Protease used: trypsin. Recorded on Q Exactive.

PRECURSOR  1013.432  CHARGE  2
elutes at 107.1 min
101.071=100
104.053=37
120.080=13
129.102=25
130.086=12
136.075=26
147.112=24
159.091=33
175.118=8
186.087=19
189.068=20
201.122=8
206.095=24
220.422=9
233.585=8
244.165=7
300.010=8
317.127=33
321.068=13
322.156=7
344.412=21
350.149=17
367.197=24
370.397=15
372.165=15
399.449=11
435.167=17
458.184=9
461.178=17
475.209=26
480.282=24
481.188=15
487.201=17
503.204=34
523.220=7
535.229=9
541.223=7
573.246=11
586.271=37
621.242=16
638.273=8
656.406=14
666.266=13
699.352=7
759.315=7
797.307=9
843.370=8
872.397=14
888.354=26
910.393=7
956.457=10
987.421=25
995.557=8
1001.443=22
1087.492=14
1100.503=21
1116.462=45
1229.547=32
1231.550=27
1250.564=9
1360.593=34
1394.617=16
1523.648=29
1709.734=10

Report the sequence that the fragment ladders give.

A neutral mass of 2024.849 Da follows from the precursor at m/z 1013.432 with charge 2+.

y series, read from the C-terminus, starting from water plus a proton (19.018):
y1 147.112: +128.094 = K
y3 367.197: +220.085 = a gap that fits G + Y (order open)
y4 480.282: +113.085 = L/I
y5 888.354: +408.072 = C(+305.07)
y6 1001.443: +113.089 = L/I
y7 1116.462: +115.019 = D
y8 1229.547: +113.085 = L/I
y9 1360.593: +131.046 = M
y10 1523.648: +163.055 = Y
y11 1709.734: +186.086 = W
Step from the last y ion to MH+: 316.12 = an unassigned stretch

The b series goes from the N-terminus, and its starting value is a proton (1.007):
b2 189.068: +188.061 = a gap that fits G + M, or S + T (order open)
b3 317.127: +128.059 = Q
b4 503.204: +186.077 = W
b5 666.266: +163.062 = Y
b6 797.307: +131.041 = M
b7 910.393: +113.086 = L/I

That gives [188.061 Da]QWYMLDLC[Glutathione]L[220.085 Da]K; these steps do not settle the rest. Leu and Ile weigh the same, so both are written L.

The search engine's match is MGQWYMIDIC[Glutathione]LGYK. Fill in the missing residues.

188.061 Da is MG, whose residues add up to 188.062.
220.085 Da is GY, whose residues add up to 220.085.
Its calculated mass is 2024.850 Da, and the precursor gives 2024.849.

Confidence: probable
Annotation: Imm-Q at 101.071 | Imm-M at 104.053 | y1-H2O at 129.102 | y1-NH3 at 130.086 | Imm-Y at 136.075 | y1 at 147.112 | Imm-W at 159.091 | GQ internal at 186.087 | b2 at 189.068 | b3 at 317.127 | WY-CO internal at 322.156 | WY internal at 350.149 | y3 at 367.197 | GQW internal at 372.165 | a4 at 475.209 | y4 at 480.282 | WYM internal at 481.188 | b4 at 503.204 | YMID internal at 523.220 | GQWY internal at 535.229 | a5 at 638.273 | b5 at 666.266 | b6 at 797.307 | y5 at 888.354 | b7 at 910.393 | y6 at 1001.443 | y7 at 1116.462 | y8 at 1229.547 | y9 at 1360.593 | y10 at 1523.648 | y11 at 1709.734